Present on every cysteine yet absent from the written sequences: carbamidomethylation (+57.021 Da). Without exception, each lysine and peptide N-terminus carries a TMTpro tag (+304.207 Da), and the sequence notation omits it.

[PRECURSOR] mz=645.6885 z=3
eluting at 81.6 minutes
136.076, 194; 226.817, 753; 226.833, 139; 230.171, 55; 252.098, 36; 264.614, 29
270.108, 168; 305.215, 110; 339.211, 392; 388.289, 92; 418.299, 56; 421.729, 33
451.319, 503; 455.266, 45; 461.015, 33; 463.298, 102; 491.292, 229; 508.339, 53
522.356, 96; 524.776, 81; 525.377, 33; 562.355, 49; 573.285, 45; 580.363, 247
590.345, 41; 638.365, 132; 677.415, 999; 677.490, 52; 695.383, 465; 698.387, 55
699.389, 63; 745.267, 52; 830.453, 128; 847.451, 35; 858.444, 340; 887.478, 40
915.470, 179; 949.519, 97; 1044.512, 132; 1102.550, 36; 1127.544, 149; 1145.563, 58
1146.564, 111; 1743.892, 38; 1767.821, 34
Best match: WFGYGETLPEK - 0.99
Elemental formula: C80[13C]14H137N15[15N]4O24; Monoisotopic mass: 1934.0435 Da; Explained intensity: 65%; Bond coverage: 10 of 10; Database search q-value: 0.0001; Order not shown by the fragments: none
Peak annotations:
| m/z | ion |
|---|---|
| 451.319 | y1 +K |
| 580.363 | y2 +E |
| 677.415 | y3 +P |
| 339.211 | y3 2+ |
| 491.292 | b1 +W |
| 638.365 | b2 +F |
| 695.383 | b3 +G |
| 858.444 | b4 +Y |
| 915.470 | b5 +G |
| 1044.512 | b6 +E |
| 1145.563 | b7 +T |
| 562.355 | y2-H2O |
| 1127.544 | b7-H2O |
| 463.298 | a1 |
| 830.453 | a4 |
| 887.478 | a5 |
| 136.076 | imm(Y) |
| 305.215 | tag ion |

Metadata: The digesting enzyme was trypsin. The experiment used Orbitrap Fusion Lumos as its mass spectrometer.